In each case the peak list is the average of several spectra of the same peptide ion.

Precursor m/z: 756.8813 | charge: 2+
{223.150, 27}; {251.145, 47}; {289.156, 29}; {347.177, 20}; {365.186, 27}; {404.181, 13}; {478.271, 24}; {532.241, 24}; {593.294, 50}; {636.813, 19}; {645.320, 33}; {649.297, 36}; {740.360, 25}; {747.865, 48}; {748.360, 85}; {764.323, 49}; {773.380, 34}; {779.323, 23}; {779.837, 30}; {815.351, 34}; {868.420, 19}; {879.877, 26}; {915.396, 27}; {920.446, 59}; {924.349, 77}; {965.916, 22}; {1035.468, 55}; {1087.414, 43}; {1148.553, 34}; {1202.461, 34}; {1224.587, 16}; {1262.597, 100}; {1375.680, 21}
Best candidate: HLNLDFQLQDGGR
Certainty: high
Mods: none; Elemental formula: C65H101N21O21; Theoretical neutral mass: 1511.7481 Da; Share of listed intensity explained: 65%; Bonds covered: 10 of 12
Peak assignments:
y3 289.156
y4 404.181
y5 532.241
y6 645.320
y7 773.380
y8 920.446
y9 1035.468
y10 1148.553
y11 1262.597
y12 1375.680
b2 251.145
b3 365.186
b4 478.271
b5 593.294
b6 740.360
b7 868.420
b10 1224.587
b3-H2O 347.177
a2 223.150
prec-H2O²⁺ 747.865
prec-NH3²⁺ 748.360

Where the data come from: The sample originates from Zea mays. Fragmentation | CID.